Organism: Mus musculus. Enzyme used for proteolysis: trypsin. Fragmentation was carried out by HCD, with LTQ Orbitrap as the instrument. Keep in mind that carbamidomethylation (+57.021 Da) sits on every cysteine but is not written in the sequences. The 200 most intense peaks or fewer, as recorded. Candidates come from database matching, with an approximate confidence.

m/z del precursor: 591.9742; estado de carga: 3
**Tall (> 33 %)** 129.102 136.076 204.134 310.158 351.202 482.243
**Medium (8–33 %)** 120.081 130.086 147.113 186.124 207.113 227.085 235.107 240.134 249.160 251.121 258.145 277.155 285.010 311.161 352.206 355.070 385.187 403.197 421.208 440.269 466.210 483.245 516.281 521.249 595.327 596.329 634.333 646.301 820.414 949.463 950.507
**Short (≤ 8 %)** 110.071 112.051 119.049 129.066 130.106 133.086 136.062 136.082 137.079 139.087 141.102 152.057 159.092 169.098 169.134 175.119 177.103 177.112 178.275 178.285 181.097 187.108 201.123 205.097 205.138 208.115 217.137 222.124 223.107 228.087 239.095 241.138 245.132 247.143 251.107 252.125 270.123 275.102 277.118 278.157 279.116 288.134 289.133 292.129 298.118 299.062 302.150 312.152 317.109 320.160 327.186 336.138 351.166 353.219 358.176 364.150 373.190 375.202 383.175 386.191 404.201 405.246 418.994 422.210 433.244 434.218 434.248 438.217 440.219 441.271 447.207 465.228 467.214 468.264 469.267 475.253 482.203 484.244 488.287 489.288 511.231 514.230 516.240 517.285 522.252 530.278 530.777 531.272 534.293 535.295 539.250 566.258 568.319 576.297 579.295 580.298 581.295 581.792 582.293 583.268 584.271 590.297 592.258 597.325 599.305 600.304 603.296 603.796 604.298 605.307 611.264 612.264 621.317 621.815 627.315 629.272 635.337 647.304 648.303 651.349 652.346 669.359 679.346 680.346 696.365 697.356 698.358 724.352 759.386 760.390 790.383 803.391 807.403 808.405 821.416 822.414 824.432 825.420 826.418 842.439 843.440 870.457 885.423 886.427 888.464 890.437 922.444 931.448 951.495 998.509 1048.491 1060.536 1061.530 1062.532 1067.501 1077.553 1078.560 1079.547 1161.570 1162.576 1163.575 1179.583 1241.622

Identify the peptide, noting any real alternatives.
EKYLYQK[Biotin]IMFGK
Reliability: probable, 90%

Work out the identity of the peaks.
147.113: y1, 204.134: y2, 351.202: y3, 482.243: y4, 595.327: y5, 475.253: y6²⁺, 1077.553: y7, 258.145: b2, 421.208: b3, 534.293: b4, 697.356: b5, 825.420: b6, 1179.583: b7, 590.297: b7²⁺, 129.102: y1-H2O, 130.086: y1-NH3, 186.124: y2-H2O, 187.108: y2-NH3, 1060.536: y7-NH3, 240.134: b2-H2O, 403.197: b3-H2O, 516.281: b4-H2O, 679.346: b5-H2O, 807.403: b6-H2O, 1161.570: b7-H2O, 581.295: b7-H2O²⁺, 669.359: a5, 177.103: internal FG-CO, 205.097: internal FG, 217.137: internal IM-CO, 245.132: internal IM, 249.160: internal YL-CO, 251.121: internal MF-CO, 277.155: internal YL, 279.116: internal MF, 292.129: internal YQ, 336.138: internal MFG, 405.246: internal KYL, 440.219: internal YLY, 440.269: internal K[Biotin]I-CO, 468.264: internal K[Biotin]I, 599.305: internal K[Biotin]IM, 646.301: internal YQK[Biotin], 759.386: internal LYQK[Biotin], 120.081: Imm-F, 136.076: Imm-Y, 130.106: y1-H2O isotope, 137.079: Imm-Y isotope, 205.138: y2 isotope, 241.138: b2-H2O isotope, 252.125: internal MF-CO isotope, 278.157: internal YL isotope, 352.206: y3 isotope, 404.201: b3-H2O isotope, 422.210: b3 isotope, 441.271: internal K[Biotin]I-CO isotope, 469.267: internal K[Biotin]I isotope, 483.245: y4 isotope, 517.285: b4-H2O isotope, 535.295: b4 isotope, 581.792: b7-H2O²⁺ isotope, 582.293: b7-H2O²⁺ 2nd isotope, 596.329: y5 isotope, 600.304: internal K[Biotin]IM isotope, 647.304: internal YQK[Biotin] isotope, 648.303: internal YQK[Biotin] 2nd isotope, 680.346: b5-H2O isotope, 698.358: b5 isotope, 760.390: internal LYQK[Biotin] isotope, 808.405: b6-H2O isotope, 826.418: b6 isotope, 1078.560: y7 isotope, 1162.576: b7-H2O isotope, 1163.575: b7-H2O 2nd isotope

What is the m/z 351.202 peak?
You are looking at y3 at m/z 351.202, which corresponds to the last 3 residues (FGK), charge 1+.

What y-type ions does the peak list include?
y1, y2, y3, y4, y5, y6 and y7.